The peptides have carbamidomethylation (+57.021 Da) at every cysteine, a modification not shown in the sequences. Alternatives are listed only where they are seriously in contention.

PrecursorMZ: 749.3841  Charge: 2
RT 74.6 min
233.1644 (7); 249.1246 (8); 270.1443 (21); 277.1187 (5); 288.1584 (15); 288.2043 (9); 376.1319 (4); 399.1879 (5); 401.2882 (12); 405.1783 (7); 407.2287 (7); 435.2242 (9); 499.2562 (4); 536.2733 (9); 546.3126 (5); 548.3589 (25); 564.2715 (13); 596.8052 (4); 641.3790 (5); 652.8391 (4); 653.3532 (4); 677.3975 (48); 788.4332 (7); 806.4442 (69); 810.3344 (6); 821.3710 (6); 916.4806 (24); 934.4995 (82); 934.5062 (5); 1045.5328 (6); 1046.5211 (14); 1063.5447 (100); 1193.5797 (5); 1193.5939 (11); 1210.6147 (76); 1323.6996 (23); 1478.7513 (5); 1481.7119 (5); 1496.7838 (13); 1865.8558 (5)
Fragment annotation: y2 +IR at 288.2043, y3 +L at 401.2882, y4 +F at 548.3589, y5 +E at 677.3975, y6 +E at 806.4442, y7 +Q at 934.4995, y8 +E at 1063.5447, y9 +F at 1210.6147, y10 +L at 1323.6996, b3 +SSL at 288.1584, b4 +F at 435.2242, b5 +E at 564.2715, b7 +QE at 821.3710, y6-18 at 788.4332, y8-18 at 1045.5328, y8-17 at 1046.5211, y9-17 at 1193.5797, y9-18(2+) at 596.8052, y10-18(2+) at 653.3532, b3-18 at 270.1443, a4 at 407.2287, a5 at 536.2733, int. FE-28 at 249.1246, int. FE at 277.1187, int. FEQ at 405.1783
Best hit: SSLFEQEEFLIR (99%)
Mods: none
Formula: C68H104N16O22
Intensity explained: 84%
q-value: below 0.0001
Order taken from the database: I11-R12

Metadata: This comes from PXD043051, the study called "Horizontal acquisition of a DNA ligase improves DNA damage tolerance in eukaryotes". Sample: Adineta vaga. Soluble protein extraction by Dounce lysis, dialysis, FASP tryptic digestion, nanoUHPLC (C18 25 cm) on timsTOF Pro (Bruker) nanoLC-MS/MS. Recorded for this sample: material: whole animal soluble protein extract. Proteins were subjected to digestion with trypsin. Acquisition was done on timsTOF Pro.